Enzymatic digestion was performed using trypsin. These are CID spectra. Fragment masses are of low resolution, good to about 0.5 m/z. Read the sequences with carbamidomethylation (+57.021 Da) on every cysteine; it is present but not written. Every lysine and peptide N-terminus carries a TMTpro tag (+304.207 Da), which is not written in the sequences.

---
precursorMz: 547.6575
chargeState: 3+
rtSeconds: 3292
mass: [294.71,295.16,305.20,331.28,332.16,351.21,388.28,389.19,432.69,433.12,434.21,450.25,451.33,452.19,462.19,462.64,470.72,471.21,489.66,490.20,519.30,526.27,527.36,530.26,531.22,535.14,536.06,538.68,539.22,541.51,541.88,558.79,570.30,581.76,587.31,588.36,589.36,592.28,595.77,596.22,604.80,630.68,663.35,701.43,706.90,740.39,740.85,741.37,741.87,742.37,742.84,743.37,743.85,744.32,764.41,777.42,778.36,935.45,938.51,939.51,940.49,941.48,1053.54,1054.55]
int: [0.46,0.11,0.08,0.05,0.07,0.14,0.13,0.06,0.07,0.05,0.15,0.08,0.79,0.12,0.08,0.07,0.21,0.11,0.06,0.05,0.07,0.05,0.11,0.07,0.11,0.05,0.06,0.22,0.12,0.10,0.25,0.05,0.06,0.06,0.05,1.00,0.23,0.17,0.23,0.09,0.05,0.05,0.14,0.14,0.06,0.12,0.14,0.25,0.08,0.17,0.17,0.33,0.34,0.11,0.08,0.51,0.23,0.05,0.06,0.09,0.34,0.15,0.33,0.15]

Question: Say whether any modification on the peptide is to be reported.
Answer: No, there is none to report.

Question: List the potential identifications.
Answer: SSLANYLHK (99%)

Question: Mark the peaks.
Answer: 294.71: y2 2+ | 332.16: b4 2+ | 388.28: y7 3+ | 432.69: y4 2+ | 451.33: y1 | 452.19: y1 isotope | 470.72: b6 2+ | 527.36: b7 2+ | 541.88: prec-H2O 3+ | 570.30: y2-H2O | 581.76: y7 2+ | 588.36: y2 | 589.36: y2 isotope | 592.28: b3 | 595.77: b8 2+ | 663.35: b4 | 701.43: y3 | 777.42: b5 | 778.36: b5 isotope | 940.49: b6 | 941.48: b6 isotope | 1053.54: b7 | 1054.55: b7 isotope

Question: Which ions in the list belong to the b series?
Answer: b3, b4, b5, b6, b7 and b8.

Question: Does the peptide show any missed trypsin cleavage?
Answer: It has none.